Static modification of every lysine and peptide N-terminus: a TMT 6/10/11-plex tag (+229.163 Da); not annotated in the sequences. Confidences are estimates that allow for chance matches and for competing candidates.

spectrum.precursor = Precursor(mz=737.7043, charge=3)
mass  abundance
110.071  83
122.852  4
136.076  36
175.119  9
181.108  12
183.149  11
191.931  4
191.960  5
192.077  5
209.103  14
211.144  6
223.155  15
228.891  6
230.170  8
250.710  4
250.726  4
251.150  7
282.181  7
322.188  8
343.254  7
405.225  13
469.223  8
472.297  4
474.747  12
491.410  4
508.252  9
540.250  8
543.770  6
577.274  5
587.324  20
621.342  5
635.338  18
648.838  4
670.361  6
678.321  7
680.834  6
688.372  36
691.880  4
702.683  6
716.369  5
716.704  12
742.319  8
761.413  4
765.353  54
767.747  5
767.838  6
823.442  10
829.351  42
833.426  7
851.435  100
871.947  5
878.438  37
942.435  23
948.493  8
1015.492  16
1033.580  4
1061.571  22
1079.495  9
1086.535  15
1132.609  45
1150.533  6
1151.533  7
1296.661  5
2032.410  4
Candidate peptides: {"IEDTYPIAHISTGDM(+15.99)FR": "99%"}
Elemental formula: C95[13C]4H152N23[15N]O31S | Calculated monoisotopic mass: 2210.0881 Da | Precursor error: +1.4 ppm | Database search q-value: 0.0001 | From protein: Adenylate kinase (adk, A0A0D6U9Y2) | Protein positions: 20-36 | Taxon: Lacticaseibacillus rhamnosus | Neutral mass: 2210.091 Da
Peak identities:
m/z 175.119: y1
m/z 322.188: y2
m/z 469.223: y3
m/z 742.319: y6
m/z 829.351: y7
m/z 942.435: y8
m/z 1079.495: y9
m/z 540.250: y9++
m/z 1150.533: y10
m/z 680.834: y12++
m/z 343.254: b1
m/z 472.297: b2
m/z 587.324: b3
m/z 688.372: b4
m/z 851.435: b5
m/z 948.493: b6
m/z 1061.571: b7
m/z 1132.609: b8
m/z 635.338: b9++
m/z 691.880: b10++
m/z 871.947: b14++
m/z 405.225: y3-CH4SO
m/z 577.274: y5-CH4SO
m/z 678.321: y6-CH4SO
m/z 765.353: y7-CH4SO
m/z 878.438: y8-CH4SO
m/z 1015.492: y9-CH4SO
m/z 508.252: y9-CH4SO++
m/z 1086.535: y10-CH4SO
m/z 648.838: y12-CH4SO++
m/z 670.361: b4-H2O
m/z 833.426: b5-H2O
m/z 823.442: a5
m/z 1033.580: a7
m/z 716.369: prec-CH4SO+++
m/z 181.108: int(AH-CO)
m/z 183.149: int(PI-CO)
m/z 209.103: int(AH)
m/z 211.144: int(PI)
m/z 223.155: int(HI-CO)
m/z 251.150: int(HI)
m/z 282.181: int(PIA)
m/z 110.071: Imm-H
m/z 136.076: Imm-Y
m/z 230.170: tag ion
m/z 716.704: prec-CH4SO+++ 13C
m/z 1151.533: y10 13C

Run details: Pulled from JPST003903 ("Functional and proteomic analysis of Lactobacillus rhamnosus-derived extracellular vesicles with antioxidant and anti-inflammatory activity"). Sample from Lacticaseibacillus rhamnosus. Experimental condition: strain: BS-Pro-8 (KCTC 15876BP); material: bacterial vesicles (extracellular vesicles and cell-derived vesicles, pooled); method: TMT 6-plex, nano-LC C18, Orbitrap Exploris 480; tmt channels: extracellular vesicles and cell-derived vesicles. Proteolytic enzyme: trypsin. Spectra were acquired by HCD fragmentation.